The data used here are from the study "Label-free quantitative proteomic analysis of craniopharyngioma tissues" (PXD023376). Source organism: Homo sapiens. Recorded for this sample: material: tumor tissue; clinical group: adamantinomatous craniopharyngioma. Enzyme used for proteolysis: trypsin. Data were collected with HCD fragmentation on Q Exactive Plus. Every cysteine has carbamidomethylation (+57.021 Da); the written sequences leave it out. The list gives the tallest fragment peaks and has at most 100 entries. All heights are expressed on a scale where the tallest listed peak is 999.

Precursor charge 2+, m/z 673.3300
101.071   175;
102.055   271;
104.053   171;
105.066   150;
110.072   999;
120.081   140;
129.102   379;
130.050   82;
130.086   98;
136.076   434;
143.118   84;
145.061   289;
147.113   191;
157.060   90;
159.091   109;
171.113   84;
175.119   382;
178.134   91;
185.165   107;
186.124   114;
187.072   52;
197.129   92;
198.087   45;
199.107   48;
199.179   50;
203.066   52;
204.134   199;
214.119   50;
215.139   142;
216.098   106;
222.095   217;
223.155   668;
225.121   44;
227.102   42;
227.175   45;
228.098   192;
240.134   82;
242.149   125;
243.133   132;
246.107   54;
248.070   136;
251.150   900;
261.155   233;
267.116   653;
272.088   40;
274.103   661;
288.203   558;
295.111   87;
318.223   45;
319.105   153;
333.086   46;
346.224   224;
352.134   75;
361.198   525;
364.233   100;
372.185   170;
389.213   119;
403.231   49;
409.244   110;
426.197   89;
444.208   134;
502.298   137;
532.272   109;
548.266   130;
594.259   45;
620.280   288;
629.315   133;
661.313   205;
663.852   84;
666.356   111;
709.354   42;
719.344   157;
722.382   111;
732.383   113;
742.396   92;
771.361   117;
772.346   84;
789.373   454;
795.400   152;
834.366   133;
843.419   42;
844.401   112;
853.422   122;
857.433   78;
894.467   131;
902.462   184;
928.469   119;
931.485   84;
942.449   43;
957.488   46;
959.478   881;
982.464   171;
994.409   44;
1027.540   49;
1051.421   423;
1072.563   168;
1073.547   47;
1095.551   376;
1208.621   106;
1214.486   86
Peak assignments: [(101.071, "immonium Q"), (102.055, "immonium E"), (145.061, "b2"), (175.119, "y1"), (246.107, "a3"), (274.103, "b3"), (288.203, "y2"), (403.231, "y3"), (426.197, "b5-H2O"), (444.208, "b5"), (532.272, "y4"), (661.313, "y5"), (771.361, "y6-H2O"), (772.346, "y6-NH3"), (789.373, "y6"), (902.462, "y7"), (942.449, "y8-NH3"), (959.478, "y8"), (1072.563, "y9")]
Putative peptide: SGQ[Deamidated]LGIQEEDLR
Chance of being right: 99%
Calculated mass: 1344.6521 Da
Precursor mass error: -5.0 ppm
Explained intensity: 27%
Bonds covered: 10 of 11
Protein match: Secretogranin-2 (SCG2, P13521)
Taxon: Homo sapiens
Neutral mass: 1344.645 Da